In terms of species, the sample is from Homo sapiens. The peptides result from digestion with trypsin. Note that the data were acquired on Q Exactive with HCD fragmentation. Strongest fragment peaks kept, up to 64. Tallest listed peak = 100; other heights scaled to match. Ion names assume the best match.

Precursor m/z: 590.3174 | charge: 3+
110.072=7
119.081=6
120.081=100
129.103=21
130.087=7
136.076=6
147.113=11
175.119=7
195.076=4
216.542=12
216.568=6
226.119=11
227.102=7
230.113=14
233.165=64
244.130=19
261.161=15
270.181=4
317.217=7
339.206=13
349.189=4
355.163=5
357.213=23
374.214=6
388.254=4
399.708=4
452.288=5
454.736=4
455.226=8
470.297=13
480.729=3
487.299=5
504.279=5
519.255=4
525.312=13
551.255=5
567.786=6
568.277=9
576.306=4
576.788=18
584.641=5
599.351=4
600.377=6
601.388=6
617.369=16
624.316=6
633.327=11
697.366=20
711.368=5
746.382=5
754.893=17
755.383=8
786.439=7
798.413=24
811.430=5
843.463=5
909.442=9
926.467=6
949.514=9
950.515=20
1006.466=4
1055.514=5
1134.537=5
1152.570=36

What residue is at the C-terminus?
K = lysine.

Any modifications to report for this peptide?
Yes, deamidation on Q7.

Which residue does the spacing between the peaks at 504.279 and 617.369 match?
The separation is 113.090, consistent with leucine or isoleucine (L/I) at residue mass 113.084.

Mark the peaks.
- y1 +K, 147.11
- y3 +GI, 317.22
- y4 +A, 388.25
- y5 +H, 525.31
- y7 +GD, 697.37
- y7++, 349.19
- y8 +T, 798.41
- y8++, 399.71
- y9 +Q, 926.47
- y10 +Q[+0.9840], 1055.51
- y11 +P, 1152.57
- y11++, 576.79
- y12++ +L, 633.33
- y14++ +DK, 754.89
- y15++ +L, 811.43
- b2 +FL, 261.16
- b4 +DK, 504.28
- b5 +L, 617.37
- b7 +PQ[+0.9840], 843.46
- b14++, 755.38
- y1-H2O, 129.10
- y1-NH3, 130.09
- y9-NH3, 909.44
- y9-H2O++, 454.74
- y9-NH3++, 455.23
- y10-H2O++, 519.26
- y11-H2O, 1134.54
- y11-H2O++, 567.79
- y11-NH3++, 568.28
- y12-H2O++, 624.32
- y14-NH3++, 746.38
- b4-NH3++, 244.13
- b5-H2O, 599.35
- a2, 233.17
- parent-NH3+++, 584.64
- int(PQ[+0.9840]), 227.10
- int(QT), 230.11
- int(PQ[+0.9840]Q), 355.16
- int(LDK), 357.21
- int(LDKL), 470.30
- imm H, 110.07
- imm F, 120.08

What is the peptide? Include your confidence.
FLDKLPQ[+0.9840]QTGDHAGIK, 98%

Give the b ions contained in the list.
b2, b4, b5, b7 and b14.